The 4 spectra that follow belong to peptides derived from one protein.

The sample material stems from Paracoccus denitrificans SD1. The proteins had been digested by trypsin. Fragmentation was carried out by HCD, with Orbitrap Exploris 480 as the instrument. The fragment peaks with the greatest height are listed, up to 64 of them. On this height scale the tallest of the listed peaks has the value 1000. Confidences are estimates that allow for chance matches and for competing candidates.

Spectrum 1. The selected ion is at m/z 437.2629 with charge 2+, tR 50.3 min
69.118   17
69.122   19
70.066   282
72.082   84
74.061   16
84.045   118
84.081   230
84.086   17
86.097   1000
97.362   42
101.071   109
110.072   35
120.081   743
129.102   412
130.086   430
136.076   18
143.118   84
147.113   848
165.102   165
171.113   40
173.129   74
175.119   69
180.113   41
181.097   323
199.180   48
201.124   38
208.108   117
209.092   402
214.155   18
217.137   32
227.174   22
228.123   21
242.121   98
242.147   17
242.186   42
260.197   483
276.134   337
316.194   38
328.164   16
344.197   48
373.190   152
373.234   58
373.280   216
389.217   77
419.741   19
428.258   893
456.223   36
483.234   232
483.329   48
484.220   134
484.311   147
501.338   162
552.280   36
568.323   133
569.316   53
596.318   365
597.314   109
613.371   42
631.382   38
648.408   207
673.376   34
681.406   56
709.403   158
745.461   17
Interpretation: QPFQILK 99%
Matched peaks:
147.113 → y1
260.197 → y2
373.280 → y3
501.338 → y4
648.408 → y5
745.461 → y6
373.234 → y6^2+
373.190 → b3
129.102 → y1-H2O
130.086 → y1-NH3
242.186 → y2-H2O
483.329 → y4-H2O
484.311 → y4-NH3
631.382 → y5-NH3
316.194 → y5-NH3^2+
208.108 → b2-H2O
209.092 → b2-NH3
483.234 → b4-H2O
484.220 → b4-NH3
596.318 → b5-H2O
709.403 → b6-H2O
101.071 → a1
428.258 → p-H2O^2+
199.180 → internal-IL-CO
227.174 → internal-IL
276.134 → internal-FQ
389.217 → internal-FQI
70.066 → imm P
84.045 → imm Q-NH3
84.081 → imm K-NH3
86.097 → imm L/I
120.081 → imm F

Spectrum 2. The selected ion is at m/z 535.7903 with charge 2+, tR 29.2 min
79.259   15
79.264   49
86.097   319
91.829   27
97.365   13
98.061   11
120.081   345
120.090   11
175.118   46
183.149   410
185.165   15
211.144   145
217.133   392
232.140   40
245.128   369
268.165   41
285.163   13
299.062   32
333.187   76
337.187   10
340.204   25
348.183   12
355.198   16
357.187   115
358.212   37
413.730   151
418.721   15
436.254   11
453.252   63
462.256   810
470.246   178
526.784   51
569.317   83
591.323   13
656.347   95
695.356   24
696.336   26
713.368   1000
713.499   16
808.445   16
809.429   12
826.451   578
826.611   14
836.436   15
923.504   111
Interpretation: FPIGSVHTGR 99%
Matched peaks:
175.118 → y1
232.140 → y2
333.187 → y3
470.246 → y4
569.317 → y5
285.163 → y5^2+
656.347 → y6
713.368 → y7
357.187 → y7^2+
826.451 → y8
413.730 → y8^2+
923.504 → y9
462.256 → y9^2+
245.128 → b2
358.212 → b3
695.356 → y7-H2O
696.336 → y7-NH3
348.183 → y7-H2O^2+
808.445 → y8-H2O
809.429 → y8-NH3
453.252 → y9-H2O^2+
340.204 → b3-H2O
217.133 → a2
526.784 → p-H2O^2+
183.149 → internal-PI-CO
211.144 → internal-PI
268.165 → internal-PIG
355.198 → internal-PIGS
591.323 → internal-PIGSVH
86.097 → imm L/I
120.081 → imm F

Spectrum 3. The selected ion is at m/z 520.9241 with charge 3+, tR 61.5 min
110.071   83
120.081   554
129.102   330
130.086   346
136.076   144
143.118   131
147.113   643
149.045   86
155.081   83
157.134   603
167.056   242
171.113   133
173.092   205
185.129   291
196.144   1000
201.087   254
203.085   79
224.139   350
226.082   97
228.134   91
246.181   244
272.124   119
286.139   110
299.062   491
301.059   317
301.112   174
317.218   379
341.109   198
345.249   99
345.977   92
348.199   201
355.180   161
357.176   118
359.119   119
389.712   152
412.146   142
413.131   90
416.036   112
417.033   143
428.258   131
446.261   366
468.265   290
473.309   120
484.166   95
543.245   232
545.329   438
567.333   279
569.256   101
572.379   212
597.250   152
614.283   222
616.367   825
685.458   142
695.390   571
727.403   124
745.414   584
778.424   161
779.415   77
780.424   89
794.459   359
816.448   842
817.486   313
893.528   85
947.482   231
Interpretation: ALENDAMAEAVEGIK 99%
Matched peaks:
147.113 → y1
317.218 → y3
446.261 → y4
545.329 → y5
616.367 → y6
745.414 → y7
816.448 → y8
947.482 → y9
185.129 → b2
543.245 → b5
614.283 → b6
129.102 → y1-H2O
130.086 → y1-NH3
727.403 → y7-H2O
597.250 → b6-NH3
157.134 → a2
272.124 → internal-AEA
286.139 → internal-VEG
301.112 → internal-NDA
341.109 → internal-END-H2O
357.176 → internal-LEN
359.119 → internal-END

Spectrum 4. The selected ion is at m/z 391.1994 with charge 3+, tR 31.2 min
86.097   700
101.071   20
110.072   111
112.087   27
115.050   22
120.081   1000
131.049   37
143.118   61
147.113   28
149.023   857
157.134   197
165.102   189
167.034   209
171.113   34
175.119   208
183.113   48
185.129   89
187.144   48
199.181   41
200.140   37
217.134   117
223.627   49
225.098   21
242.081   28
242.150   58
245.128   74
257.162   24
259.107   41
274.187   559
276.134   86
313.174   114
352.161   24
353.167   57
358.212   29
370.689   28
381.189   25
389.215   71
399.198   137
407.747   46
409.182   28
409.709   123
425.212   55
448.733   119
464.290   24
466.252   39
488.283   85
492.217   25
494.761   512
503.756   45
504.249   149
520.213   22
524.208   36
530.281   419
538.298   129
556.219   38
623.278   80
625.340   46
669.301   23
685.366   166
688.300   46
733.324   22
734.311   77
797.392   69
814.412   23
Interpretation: FQVGDHVDVR 99%
Matched peaks:
175.119 → y1
274.187 → y2
389.215 → y3
488.283 → y4
625.340 → y5
313.174 → y5^2+
370.689 → y6^2+
797.392 → y7
399.198 → y7^2+
448.733 → y8^2+
276.134 → b2
257.162 → y2-NH3
503.756 → y9-H2O^2+
504.249 → y9-NH3^2+
259.107 → b2-NH3
352.161 → internal-DHV
409.182 → internal-VGDH
101.071 → imm Q
110.072 → imm H
112.087 → imm R-NH3
120.081 → imm F

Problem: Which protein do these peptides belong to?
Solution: 30S ribosomal protein S1 (Pden_3786, A1B8K8).

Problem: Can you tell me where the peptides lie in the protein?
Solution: QPFQILK (169-175), FPIGSVHTGR (291-300), ALENDAMAEAVEGIK (452-466), FQVGDHVDVR (511-520).

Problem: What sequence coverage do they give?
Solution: 42 of its 571 residues (7%).